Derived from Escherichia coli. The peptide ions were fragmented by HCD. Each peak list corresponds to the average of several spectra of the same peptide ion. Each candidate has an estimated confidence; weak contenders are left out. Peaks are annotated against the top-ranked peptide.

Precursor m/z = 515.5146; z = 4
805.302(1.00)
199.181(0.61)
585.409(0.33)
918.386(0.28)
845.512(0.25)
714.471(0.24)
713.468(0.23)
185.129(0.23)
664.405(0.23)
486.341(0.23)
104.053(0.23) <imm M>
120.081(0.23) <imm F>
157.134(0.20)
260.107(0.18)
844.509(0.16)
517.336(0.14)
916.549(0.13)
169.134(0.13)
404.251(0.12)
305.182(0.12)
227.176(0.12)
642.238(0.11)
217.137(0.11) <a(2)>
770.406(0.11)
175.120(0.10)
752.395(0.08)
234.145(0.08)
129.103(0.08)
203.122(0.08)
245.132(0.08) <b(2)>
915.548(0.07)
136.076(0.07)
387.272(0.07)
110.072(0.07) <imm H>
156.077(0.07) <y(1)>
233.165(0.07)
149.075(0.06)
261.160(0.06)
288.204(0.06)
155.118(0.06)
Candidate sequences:
#1 LMVMAGGTGGHVFPGLAVAHH [60%]